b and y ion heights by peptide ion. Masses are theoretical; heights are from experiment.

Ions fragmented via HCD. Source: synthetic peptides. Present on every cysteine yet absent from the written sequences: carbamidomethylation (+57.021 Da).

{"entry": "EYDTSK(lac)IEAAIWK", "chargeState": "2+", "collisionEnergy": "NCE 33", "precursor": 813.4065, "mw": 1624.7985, "data": [[147.113, 24, "y1"], [293.113, 10, "b2"], [333.192, 100, "y2"], [408.140, 5, "b3"], [446.276, 30, "y3"], [509.188, 7, "b4"], [515.800, 4, "y8^2+"], [517.313, 28, "y4"], [588.350, 28, "y5"], [717.393, 54, "y6"], [796.336, 5, "b6"], [830.477, 79, "y7"], [1030.593, 34, "y8"], [1117.625, 41, "y9"], [1218.673, 25, "y10"], [1333.700, 25, "y11"]]}

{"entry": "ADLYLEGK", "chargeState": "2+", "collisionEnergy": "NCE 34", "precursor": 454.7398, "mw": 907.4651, "data": [[147.113, 36, "y1"], [187.071, 43, "b2"], [204.134, 100, "y2"], [300.155, 21, "b3"], [305.166, 1, "y5^2+"], [333.177, 67, "y3"], [446.261, 89, "y4"], [463.219, 5, "b4"], [576.303, 1, "b5"], [609.324, 96, "y5"], [722.408, 39, "y6"], [762.367, 7, "b7"], [837.435, 19, "y7"]]}

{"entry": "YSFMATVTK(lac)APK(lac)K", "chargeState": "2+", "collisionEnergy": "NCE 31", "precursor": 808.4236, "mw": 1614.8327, "data": [[147.113, 18, "y1"], [251.103, 37, "b2"], [347.229, 5, "y2"], [398.171, 29, "b3"], [444.282, 100, "y3"], [515.319, 30, "y4"], [551.268, 1, "b9^2+"], [600.249, 4, "b5"], [635.313, 7, "b11^2+"], [701.296, 1, "b6"], [715.435, 10, "y5"], [726.892, 1, "y12^2+"], [816.483, 53, "y6"], [1016.599, 55, "y8"], [1087.636, 42, "y9"], [1218.676, 12, "y10"], [1269.618, 6, "b11"], [1365.745, 1, "y11"], [1452.777, 1, "y12"]]}

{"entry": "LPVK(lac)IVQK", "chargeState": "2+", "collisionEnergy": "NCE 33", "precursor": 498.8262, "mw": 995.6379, "data": [[147.113, 34, "y1"], [211.144, 15, "b2"], [244.166, 6, "y4^2+"], [275.171, 9, "y2"], [374.240, 15, "y3"], [393.758, 4, "y6^2+"], [442.284, 100, "y7^2+"], [487.324, 17, "y4"], [510.329, 30, "b4"], [623.413, 6, "b5"], [687.440, 50, "y5"], [722.481, 4, "b6"], [786.508, 38, "y6"], [883.561, 28, "y7"]]}

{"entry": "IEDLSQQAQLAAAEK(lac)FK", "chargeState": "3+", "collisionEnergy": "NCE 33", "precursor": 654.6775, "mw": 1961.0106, "data": [[147.113, 14, "y1"], [243.134, 30, "b2"], [294.181, 21, "y2"], [347.692, 3, "y5^2+"], [358.161, 36, "b3"], [418.729, 2, "y7^2+"], [471.245, 15, "b4"], [494.297, 33, "y3"], [558.277, 6, "b5"], [623.340, 26, "y4"], [686.336, 13, "b6"], [694.377, 55, "y5"], [765.414, 84, "y6"], [814.394, 22, "b7"], [836.451, 100, "y7"], [885.431, 15, "b8"], [949.535, 53, "y8"], [1013.490, 20, "b9"], [1077.594, 18, "y9"], [1126.574, 2, "b10"], [1148.631, 11, "y10"], [1276.690, 2, "y11"]]}

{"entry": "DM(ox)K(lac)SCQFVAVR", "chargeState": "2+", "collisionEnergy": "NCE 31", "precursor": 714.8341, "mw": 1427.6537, "data": [[175.119, 85, "y1"], [263.070, 35, "b2"], [274.187, 19, "y2"], [345.224, 100, "y3"], [444.293, 28, "y4"], [463.186, 33, "b3"], [550.218, 6, "b4"], [583.803, 3, "y9^2+"], [591.361, 37, "y5"], [719.420, 28, "y6"], [966.483, 1, "y8"]]}

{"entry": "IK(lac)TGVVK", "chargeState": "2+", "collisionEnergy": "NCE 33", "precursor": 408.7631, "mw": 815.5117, "data": [[147.113, 51, "y1"], [246.181, 51, "y2"], [314.207, 36, "b2"], [345.250, 5, "y3"], [352.221, 4, "y6^2+"], [402.271, 25, "y4"], [415.255, 6, "b3"], [472.277, 14, "b4"], [503.319, 92, "y5"], [571.345, 8, "b5"], [703.435, 100, "y6"]]}

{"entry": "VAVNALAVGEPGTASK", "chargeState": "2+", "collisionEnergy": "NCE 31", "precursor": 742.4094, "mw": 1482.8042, "data": [[147.113, 13, "y1"], [171.113, 30, "b2"], [234.145, 17, "y2"], [270.181, 16, "b3"], [305.182, 9, "y3"], [384.224, 9, "b4"], [455.261, 15, "b5"], [463.251, 5, "y5"], [560.304, 100, "y6"], [568.345, 13, "b6"], [639.382, 12, "b7"], [689.346, 5, "y7"], [738.451, 1, "b8"], [746.368, 53, "y8"], [845.436, 34, "y9"], [916.473, 51, "y10"], [924.515, 3, "b10"], [1029.557, 16, "y11"], [1100.595, 7, "y12"], [1214.638, 10, "y13"]]}

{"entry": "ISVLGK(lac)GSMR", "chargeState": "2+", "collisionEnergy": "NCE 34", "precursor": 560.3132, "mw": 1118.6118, "data": [[175.119, 12, "y1"], [201.123, 20, "b2"], [300.192, 9, "b3"], [306.159, 2, "y2"], [325.668, 1, "y5^2+"], [354.179, 1, "y6^2+"], [393.191, 2, "y3"], [410.721, 7, "y7^2+"], [413.276, 1, "b4"], [450.213, 21, "y4"], [460.255, 1, "y8^2+"], [470.297, 1, "b5"], [650.329, 11, "y5"], [707.350, 100, "y6"], [820.435, 73, "y7"], [919.503, 31, "y8"], [1006.535, 42, "y9"]]}

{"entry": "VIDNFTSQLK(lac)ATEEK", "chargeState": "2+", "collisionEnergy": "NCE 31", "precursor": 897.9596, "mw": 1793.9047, "data": [[147.113, 56, "y1"], [213.160, 69, "b2"], [276.155, 44, "y2"], [328.187, 30, "b3"], [405.198, 21, "y3"], [442.230, 32, "b4"], [506.246, 89, "y4"], [577.283, 91, "y5"], [589.298, 29, "b5"], [645.340, 12, "b11^2+"], [677.348, 8, "y11^2+"], [690.346, 4, "b6"], [760.386, 6, "b13^2+"], [777.399, 93, "y6"], [890.483, 56, "y7"], [905.436, 10, "b8"], [1018.542, 45, "y8"], [1105.573, 100, "y9"], [1206.621, 85, "y10"], [1353.690, 26, "y11"], [1467.733, 7, "y12"], [1519.764, 3, "b13"], [1582.760, 23, "y13"]]}

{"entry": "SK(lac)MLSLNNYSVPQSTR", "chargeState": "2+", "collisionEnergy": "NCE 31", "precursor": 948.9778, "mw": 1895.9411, "data": [[175.119, 22, "y1"], [276.167, 3, "y2"], [288.155, 46, "b2"], [419.196, 65, "b3"], [491.257, 5, "y4"], [526.262, 12, "y9^2+"], [532.280, 9, "b4"], [583.283, 4, "y10^2+"], [588.310, 100, "y5"], [619.312, 3, "b5"], [683.341, 1, "y12^2+"], [687.378, 15, "y6"], [732.396, 8, "b6"], [774.410, 21, "y7"], [846.439, 2, "b7"], [905.462, 7, "y15^2+"], [937.474, 14, "y8"], [960.482, 4, "b8"], [1051.517, 5, "y9"], [1123.545, 2, "b9"], [1165.560, 24, "y10"], [1278.644, 16, "y11"], [1309.646, 3, "b11"], [1365.676, 38, "y12"], [1478.760, 4, "y13"], [1609.800, 1, "y14"]]}

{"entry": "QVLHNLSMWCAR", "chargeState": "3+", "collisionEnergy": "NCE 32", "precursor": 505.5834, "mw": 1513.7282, "data": [[175.119, 22, "y1"], [228.134, 6, "b2"], [239.642, 1, "b4^2+"], [246.156, 15, "y2"], [296.637, 7, "y4^2+"], [296.664, 5, "b5^2+"], [341.218, 2, "b3"], [353.206, 5, "b6^2+"], [396.722, 1, "b7^2+"], [406.187, 49, "y3"], [462.215, 3, "y7^2+"], [478.277, 4, "b4"], [587.766, 4, "y9^2+"], [592.266, 100, "y4"], [592.320, 5, "b5"], [635.297, 1, "b10^2+"], [644.308, 6, "y10^2+"], [670.816, 1, "b11^2+"], [705.404, 4, "b6"], [723.307, 45, "y5"], [792.436, 7, "b7"], [810.339, 54, "y6"], [923.423, 12, "y7"], [1037.466, 7, "y8"], [1174.524, 1, "y9"]]}